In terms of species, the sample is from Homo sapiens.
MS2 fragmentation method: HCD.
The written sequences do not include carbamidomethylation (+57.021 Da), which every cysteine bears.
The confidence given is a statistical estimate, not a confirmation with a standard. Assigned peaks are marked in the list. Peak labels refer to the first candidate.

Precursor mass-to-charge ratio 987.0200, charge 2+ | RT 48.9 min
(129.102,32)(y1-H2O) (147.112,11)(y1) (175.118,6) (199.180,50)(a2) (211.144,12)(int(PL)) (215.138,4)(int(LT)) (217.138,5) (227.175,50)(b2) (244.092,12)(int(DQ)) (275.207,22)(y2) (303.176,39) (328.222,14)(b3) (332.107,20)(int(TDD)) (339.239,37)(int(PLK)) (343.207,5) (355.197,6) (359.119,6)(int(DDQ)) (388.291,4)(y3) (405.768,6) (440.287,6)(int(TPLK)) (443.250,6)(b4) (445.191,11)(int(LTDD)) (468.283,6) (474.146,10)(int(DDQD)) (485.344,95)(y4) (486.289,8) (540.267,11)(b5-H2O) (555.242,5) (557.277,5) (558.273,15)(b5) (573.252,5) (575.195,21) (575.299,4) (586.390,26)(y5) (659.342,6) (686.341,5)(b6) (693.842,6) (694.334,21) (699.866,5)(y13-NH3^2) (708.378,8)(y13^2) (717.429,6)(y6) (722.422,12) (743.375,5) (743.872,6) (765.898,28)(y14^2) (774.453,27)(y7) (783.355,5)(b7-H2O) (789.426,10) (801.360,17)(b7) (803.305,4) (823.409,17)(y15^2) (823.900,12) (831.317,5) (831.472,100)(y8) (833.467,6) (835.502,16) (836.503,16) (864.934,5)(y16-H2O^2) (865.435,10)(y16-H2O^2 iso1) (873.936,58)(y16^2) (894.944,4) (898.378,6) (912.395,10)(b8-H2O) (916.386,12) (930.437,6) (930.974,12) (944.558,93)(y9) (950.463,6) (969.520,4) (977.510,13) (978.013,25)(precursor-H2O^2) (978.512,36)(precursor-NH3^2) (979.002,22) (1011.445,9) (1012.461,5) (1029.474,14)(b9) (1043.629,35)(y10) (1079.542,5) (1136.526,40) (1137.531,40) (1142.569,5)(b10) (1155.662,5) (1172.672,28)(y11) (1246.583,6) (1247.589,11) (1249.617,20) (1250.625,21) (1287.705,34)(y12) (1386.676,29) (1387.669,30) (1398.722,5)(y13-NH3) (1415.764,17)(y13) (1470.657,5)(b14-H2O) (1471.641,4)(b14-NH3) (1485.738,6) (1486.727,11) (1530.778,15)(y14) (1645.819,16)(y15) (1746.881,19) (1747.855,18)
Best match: LLTDDQDEVLGGMTPLKK (prob. 99%)
Modifications: none
Molecular formula: C85H145N21O30S
Calculated monoisotopic mass: 1972.0187 Da
Mass error: +3.4 ppm
Share of listed intensity explained: 64%
Backbone bonds with an ion: 16 of 17
Source protein: N-acetylglucosamine-6-sulfatase (GNS, P15586)
Protein positions: 52-69
Organism: Homo sapiens
Measured neutral mass: 1972.025 Da